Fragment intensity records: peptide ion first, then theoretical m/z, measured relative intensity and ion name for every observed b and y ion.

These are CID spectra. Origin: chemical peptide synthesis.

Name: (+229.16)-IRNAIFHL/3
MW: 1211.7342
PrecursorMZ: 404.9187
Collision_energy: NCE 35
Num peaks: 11
132.10 20 y1+
250.18 20 b2++
269.16 20 y2+
307.20 10 b3++
343.25 40 b1+
416.23 10 y3+
472.80 999 b6++
529.31 20 y4+
541.33 789 b7++
797.52 20 b5+
944.59 30 b6+

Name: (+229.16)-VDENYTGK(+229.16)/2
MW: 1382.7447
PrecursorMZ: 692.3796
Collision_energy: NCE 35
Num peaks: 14
329.24 210 b1+
376.28 130 y1+
433.30 270 y2+
444.27 999 b2+
534.34 360 y3+
573.31 330 b3+
687.35 20 b4+
697.41 140 y4+
811.45 390 y5+
850.41 220 b5+
940.49 679 y6+
951.46 120 b6+
1008.48 90 b7+
1055.52 519 y7+

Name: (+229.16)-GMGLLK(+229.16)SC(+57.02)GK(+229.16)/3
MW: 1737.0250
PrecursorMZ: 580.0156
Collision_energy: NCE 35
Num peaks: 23
188.64 60 y1++
287.19 160 b1+
297.17 20 y3++
376.28 549 y1+
418.23 190 b2+
433.30 310 y2+
475.25 420 b3+
519.31 509 y5++
529.84 999 b6++
573.36 909 b7++
588.34 300 b4+
593.33 270 y3+
632.40 200 y7++
653.37 210 b8++
660.91 430 y8++
680.36 689 y4+
681.89 330 b9++
701.42 290 b5+
726.43 370 y9++
1037.62 60 y5+
1058.68 30 b6+
1145.71 20 b7+
1150.70 20 y6+

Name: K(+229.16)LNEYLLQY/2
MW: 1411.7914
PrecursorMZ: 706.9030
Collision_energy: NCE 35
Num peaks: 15
310.14 110 y2+
423.22 70 y3+
439.25 30 b5++
471.35 30 b2+
495.79 320 b6++
536.31 50 y4+
552.34 519 b7++
585.39 30 b3+
616.37 999 b8++
699.37 20 y5+
714.43 40 b4+
877.50 110 b5+
990.58 300 b6+
1055.54 30 y8+
1103.67 480 b7+

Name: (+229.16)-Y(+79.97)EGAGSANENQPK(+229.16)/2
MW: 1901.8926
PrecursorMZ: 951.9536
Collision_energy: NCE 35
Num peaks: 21
376.28 110 y1+
473.33 999 y2+
601.39 120 y3+
602.24 170 b2+
651.34 10 y11++
659.26 110 b3+
715.43 270 y4+
730.30 190 b4+
787.32 150 b5+
844.47 120 y5+
874.35 210 b6+
958.52 60 y6+
1029.55 120 y7+
1059.43 120 b8+
1116.58 100 y8+
1173.61 200 y9+
1188.48 150 b9+
1244.64 70 y10+
1301.66 170 y11+
1302.52 330 b10+
1430.71 500 y12+